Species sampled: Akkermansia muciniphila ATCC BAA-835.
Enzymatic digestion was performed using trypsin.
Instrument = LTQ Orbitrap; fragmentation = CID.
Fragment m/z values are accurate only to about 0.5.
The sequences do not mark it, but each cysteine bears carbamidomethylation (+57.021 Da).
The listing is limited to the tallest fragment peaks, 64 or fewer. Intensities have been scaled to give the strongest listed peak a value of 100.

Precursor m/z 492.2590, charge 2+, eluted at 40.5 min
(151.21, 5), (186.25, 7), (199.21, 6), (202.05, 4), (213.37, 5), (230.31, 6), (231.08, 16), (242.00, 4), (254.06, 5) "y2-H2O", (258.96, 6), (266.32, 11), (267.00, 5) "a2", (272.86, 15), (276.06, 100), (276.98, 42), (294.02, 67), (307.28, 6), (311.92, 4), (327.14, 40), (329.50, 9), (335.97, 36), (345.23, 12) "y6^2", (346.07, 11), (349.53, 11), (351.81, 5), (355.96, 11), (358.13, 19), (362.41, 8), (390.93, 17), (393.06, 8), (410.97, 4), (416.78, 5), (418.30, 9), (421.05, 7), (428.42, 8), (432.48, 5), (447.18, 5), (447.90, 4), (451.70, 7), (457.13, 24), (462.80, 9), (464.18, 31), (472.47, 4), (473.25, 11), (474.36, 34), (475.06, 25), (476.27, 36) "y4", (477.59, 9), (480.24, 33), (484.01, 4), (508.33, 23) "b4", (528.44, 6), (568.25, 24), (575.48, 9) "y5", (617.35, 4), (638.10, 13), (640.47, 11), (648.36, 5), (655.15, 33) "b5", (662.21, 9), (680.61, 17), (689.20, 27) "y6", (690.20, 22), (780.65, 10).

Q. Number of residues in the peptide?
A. Number of residues: 8.

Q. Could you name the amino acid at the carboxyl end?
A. R, arginine.

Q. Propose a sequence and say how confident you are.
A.
- FFNVFGPR	95%

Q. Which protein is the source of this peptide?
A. NAD-dependent epimerase/dehydratase (Amuc_0029, B2UL87), residues 167 to 174.

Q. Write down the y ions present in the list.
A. y4, y5 and y6.

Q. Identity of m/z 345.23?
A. The peak at m/z 345.23 is assigned to y6^2, which represents the last 6 residues (NVFGPR), charge 2+.

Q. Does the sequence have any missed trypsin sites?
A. Count: 0.